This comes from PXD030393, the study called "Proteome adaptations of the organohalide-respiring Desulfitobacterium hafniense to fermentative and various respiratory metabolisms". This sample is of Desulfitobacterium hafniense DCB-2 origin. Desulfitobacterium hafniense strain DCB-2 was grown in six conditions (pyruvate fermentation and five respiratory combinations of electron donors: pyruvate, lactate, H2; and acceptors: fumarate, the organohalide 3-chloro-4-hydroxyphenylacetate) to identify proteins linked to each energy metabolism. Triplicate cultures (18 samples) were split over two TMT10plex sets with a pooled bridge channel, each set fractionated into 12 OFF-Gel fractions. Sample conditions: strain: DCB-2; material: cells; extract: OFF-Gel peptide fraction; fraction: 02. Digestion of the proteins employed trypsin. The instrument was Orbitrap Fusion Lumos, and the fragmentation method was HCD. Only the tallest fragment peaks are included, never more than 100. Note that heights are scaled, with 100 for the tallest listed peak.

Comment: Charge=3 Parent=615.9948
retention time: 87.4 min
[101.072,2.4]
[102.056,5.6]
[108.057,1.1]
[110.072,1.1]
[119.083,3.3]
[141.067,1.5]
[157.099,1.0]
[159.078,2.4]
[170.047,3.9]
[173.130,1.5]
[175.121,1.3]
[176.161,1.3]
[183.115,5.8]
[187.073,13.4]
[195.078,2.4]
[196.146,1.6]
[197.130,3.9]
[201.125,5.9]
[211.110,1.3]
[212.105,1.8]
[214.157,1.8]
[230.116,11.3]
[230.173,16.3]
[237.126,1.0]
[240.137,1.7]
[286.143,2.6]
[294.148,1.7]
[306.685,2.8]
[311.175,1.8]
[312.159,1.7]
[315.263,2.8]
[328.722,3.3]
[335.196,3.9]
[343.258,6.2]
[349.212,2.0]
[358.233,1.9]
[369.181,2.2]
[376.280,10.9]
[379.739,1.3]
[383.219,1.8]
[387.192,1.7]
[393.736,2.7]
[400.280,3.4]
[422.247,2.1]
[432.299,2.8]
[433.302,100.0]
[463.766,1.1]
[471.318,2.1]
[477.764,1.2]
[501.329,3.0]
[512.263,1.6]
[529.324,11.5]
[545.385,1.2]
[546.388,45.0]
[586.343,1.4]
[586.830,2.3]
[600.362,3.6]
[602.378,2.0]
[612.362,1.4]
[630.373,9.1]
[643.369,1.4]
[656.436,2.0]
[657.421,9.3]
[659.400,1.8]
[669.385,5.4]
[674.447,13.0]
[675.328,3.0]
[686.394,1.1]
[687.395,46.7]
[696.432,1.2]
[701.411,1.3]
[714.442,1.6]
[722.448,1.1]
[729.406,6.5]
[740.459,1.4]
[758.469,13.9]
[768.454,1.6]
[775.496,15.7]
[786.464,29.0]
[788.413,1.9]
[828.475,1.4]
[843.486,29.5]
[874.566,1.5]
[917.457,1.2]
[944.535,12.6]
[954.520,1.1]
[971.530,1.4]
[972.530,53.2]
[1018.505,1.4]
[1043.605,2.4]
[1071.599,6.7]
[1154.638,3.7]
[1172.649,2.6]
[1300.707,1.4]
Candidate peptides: {"(+229.16)-QLEEVTELYEHAR": "90%"}
Chemical formula: C78[13C]4H129N20[15N]O27
Theoretical neutral mass: 1844.9471 Da
Intensity explained: 9%
Backbone bonds with an ion: 11 of 12
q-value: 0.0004
Species: Desulfitobacterium hafniense
Residues whose order the peaks leave open: H11-A12
Peak annotations:
230.173: intact tag
729.406: b4
102.056: Imm-E
600.362: b3
675.328: y5
101.072: Imm-Q
471.318: b2
788.413: y6
358.233: b1
383.219: y3
512.263: y4
1018.505: y8
828.475: b5
175.121: y1
701.411: a4
917.457: y7
110.072: Imm-H
Probable second peptide in the scan: (+229.16)-IGETGVGEVTQIGK(+229.16) (3+), giving y1 376.280, b2 400.280, y2 433.302, b3 529.324, y3 546.388, b4 630.373, y4 674.447, b5 687.395, y5 775.496, b6 786.464, b7 843.486, y6 874.566, b8 972.530, b9 1071.599, b10 1172.649, b11 1300.707